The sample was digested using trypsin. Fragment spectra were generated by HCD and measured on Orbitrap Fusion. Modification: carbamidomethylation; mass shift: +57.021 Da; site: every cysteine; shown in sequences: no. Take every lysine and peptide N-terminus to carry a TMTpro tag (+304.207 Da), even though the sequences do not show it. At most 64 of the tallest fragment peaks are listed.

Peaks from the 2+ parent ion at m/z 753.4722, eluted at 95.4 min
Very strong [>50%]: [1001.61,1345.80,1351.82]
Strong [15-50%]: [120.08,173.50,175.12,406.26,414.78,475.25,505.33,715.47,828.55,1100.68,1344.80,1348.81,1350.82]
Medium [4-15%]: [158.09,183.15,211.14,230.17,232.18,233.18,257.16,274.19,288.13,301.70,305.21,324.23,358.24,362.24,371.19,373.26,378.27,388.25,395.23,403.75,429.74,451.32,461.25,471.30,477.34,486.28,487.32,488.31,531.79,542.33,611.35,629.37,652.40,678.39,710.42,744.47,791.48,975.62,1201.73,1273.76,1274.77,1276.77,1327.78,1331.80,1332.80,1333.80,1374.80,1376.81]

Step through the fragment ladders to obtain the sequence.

Precursor m/z 753.4722, charge 2+, neutral mass 1504.930 Da.

The y series is read from the C-terminus and starts from water plus a proton (19.018):
y1 175.12: +156.10 = R
y2 274.19: +99.07 = V
y3 373.26: +99.07 = V
y 678.39: +305.13 = a stretch of undetermined residues
y 791.48: +113.09 = L/I
y 1001.61: +210.13 = possibly L/I + P (order not shown)
y 1100.68: +99.07 = V
From: last y ion; to: whole peptide (MH+); difference: 405.26 = T with the terminal +304.21

Start at 1.007 (a proton) and follow the b series from the N-terminus:
b1 406.26: +405.25 = T with the terminal +304.21
b2 505.33: +99.07 = V
b4 715.47: +210.14 = possibly L/I + P (order not shown)
b5 828.55: +113.08 = L/I
b6 975.62: +147.07 = F

The complement of y 373.26 lies 158.06 from b 975.62: possibly A + S, or G + T (order not shown)

Putting the steps together: TV<gap 210.14>LF<gap 158.06>VVR. This is not a full sequence. Each L may be isoleucine.

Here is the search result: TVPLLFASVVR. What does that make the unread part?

Gap 210.14 -> PL (210.137)
Gap 158.06 -> AS (158.069)
The whole peptide comes to 1504.930 Da, against 1504.930 measured.

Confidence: 99%
Assigned peaks: 120.08 is F immonium | 158.09 is y1-NH3 | 175.12 is y1 | 257.16 is y2-NH3 | 274.19 is y2 | 305.21 is cleaved tag | 324.23 is internal PLL | 373.26 is y3 | 378.27 is a1 | 406.26 is b1 | 471.30 is internal PLLF | 477.34 is a2 | 487.32 is b2-H2O | 505.33 is b2 | 542.33 is y10-NH3++ | 629.37 is internal PLLFAS | 678.39 is y6 | 715.47 is b4 | 744.47 is precursor-H2O++ | 791.48 is y7 | 828.55 is b5 | 975.62 is b6 | 1001.61 is y9 | 1100.68 is y10